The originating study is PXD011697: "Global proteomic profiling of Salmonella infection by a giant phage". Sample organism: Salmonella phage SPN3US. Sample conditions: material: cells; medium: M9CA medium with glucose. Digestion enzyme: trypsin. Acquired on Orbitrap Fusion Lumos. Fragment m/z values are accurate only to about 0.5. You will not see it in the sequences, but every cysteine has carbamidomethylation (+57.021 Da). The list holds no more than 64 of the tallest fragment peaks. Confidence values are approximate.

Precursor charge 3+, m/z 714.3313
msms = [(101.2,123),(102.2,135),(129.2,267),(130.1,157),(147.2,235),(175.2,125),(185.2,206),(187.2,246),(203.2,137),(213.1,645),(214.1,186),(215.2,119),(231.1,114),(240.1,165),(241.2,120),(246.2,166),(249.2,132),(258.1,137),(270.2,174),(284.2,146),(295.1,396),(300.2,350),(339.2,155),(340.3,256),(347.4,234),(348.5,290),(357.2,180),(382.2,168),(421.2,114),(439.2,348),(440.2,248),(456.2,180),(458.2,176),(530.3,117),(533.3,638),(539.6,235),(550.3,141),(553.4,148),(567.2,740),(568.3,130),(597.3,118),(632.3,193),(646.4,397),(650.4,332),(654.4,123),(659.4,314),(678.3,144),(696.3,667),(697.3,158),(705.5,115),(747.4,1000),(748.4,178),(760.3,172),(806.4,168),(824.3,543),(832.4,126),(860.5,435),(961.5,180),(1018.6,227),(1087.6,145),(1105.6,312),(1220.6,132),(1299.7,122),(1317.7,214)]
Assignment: M[Oxidation]M[Oxidation]SGQEQPDSGTITLGETVK
Estimated probability: 0.99
Close rivals: n/a
Modified residues: oxidation on M1 and oxidation on M2
Formula: C86H145N23O36S2
Precursor mass error: +2.6 ppm
Cleavages seen: 17 of 19
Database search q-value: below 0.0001
Order taken from the database: G16-E17
What each peak is: 129.2 y(1)-H2O, 147.2 y(1), 246.2 y(2), 295.1 b(2), 347.4 y(3), 382.2 b(3), 421.2 b(4)-H2O, 439.2 b(4), 533.3 y(5), 553.4 y(11)²⁺ or b(10)-H2O²⁺, 567.2 b(5), 568.3 b(5) iso1, 632.3 b(12)-H2O²⁺, 646.4 y(6), 650.4 y(13)-H2O²⁺, 659.4 y(13)²⁺, 678.3 b(6)-H2O, 696.3 b(6), 697.3 b(6) iso1, 747.4 y(7), 806.4 b(7)-H2O, 824.3 b(7), 860.5 y(8), 961.5 y(9), 1018.6 y(10), 1087.6 y(11)-H2O, 1105.6 y(11), 1220.6 y(12), 1299.7 y(13)-H2O, 1317.7 y(13)